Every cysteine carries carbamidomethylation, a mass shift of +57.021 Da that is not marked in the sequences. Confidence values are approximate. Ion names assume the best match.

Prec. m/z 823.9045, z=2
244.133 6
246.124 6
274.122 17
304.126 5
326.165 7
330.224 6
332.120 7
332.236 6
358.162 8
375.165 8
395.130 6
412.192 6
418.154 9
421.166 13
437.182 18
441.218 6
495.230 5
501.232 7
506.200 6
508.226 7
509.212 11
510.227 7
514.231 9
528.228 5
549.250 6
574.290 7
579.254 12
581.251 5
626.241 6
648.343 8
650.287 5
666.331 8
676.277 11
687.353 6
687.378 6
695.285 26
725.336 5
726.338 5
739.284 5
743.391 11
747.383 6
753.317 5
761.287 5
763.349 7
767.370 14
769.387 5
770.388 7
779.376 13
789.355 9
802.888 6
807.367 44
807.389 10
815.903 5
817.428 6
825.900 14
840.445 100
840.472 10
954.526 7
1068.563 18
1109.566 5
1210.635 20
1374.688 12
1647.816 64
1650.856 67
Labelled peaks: 743.391 y7, 840.445 y8, 1068.563 y10, 1210.635 y12, 687.353 y13(2+), 767.370 y14(2+), 274.122 b2, 437.182 b3, 508.226 b4, 579.254 b5, 807.367 b7, 676.277 b6-H2O, 789.355 b7-H2O, 246.124 a2, 779.376 a7
Peptide: LCYAADLPGPEEALK (firm, 99%)
PTMs: only the fixed ones; Chemical formula: C73H115N17O24S; Theoretical neutral mass: 1645.8022 Da; Backbone bonds with an ion: 7 of 14; Neutral mass: 1645.794 Da; Order not fixed by the main ion series: D6-L7, G9-K15

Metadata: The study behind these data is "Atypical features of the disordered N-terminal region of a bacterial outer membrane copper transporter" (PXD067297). The specimen is from Caulobacter vibrioides NA1000. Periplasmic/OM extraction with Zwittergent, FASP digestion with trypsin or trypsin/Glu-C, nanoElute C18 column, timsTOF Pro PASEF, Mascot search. Experimental condition: strain: NA1000; medium: PYE. Enzyme: trypsin. Data were collected on timsTOF Pro.